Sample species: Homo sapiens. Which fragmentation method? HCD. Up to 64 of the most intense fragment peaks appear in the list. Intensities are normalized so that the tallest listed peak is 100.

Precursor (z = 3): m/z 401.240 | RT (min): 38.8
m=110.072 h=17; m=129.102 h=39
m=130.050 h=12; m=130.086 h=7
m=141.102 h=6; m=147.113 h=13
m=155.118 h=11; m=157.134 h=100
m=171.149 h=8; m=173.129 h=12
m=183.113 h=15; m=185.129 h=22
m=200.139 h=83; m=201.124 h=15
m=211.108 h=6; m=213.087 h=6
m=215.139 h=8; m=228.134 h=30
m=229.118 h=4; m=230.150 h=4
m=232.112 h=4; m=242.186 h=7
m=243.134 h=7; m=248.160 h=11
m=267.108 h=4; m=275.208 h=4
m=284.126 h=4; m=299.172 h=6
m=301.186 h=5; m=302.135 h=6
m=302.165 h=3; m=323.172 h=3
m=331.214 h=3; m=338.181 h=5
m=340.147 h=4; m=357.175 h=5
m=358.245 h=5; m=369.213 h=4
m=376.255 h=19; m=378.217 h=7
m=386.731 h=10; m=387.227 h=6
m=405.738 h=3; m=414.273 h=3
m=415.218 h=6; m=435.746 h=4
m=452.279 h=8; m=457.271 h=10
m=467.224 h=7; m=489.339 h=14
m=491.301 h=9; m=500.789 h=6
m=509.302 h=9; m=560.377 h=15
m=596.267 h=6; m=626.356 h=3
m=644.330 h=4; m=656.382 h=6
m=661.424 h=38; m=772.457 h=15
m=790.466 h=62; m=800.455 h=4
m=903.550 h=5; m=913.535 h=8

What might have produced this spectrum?
ALNIETAIKTK
Reliability: strong, 90%

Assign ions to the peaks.
157.134 (a2), 200.139 (LN-CO internal), 790.466 (y7), 129.102 (y1-H2O), 661.424 (y6), 228.134 (LN internal), 185.129 (b2), 376.255 (y3), 560.377 (y5), 772.457 (y7-H2O), 489.339 (y4), 147.113 (y1), 248.160 (y2), 386.731 (y7-H2O^2), 509.302 (y9^2), 452.279 (y8^2), 215.139 (IE-CO internal), 242.186 (IK internal), 243.134 (IE internal), 130.086 (y1-NH3), 302.135 (ETA internal), 299.172 (b3), 415.218 (IETA internal), 500.789 (y9-NH3^2), 387.227 (y7-NH3^2), 903.550 (y8), 357.175 (NIE internal), 358.245 (y3-H2O), 230.150 (y2-H2O), 284.126 (ETA-H2O internal), 331.214 (y6^2), 414.273 (TAIK internal)

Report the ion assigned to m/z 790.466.
It is y7 at m/z 790.466: the last 7 residues (ETAIKTK), charge 1+.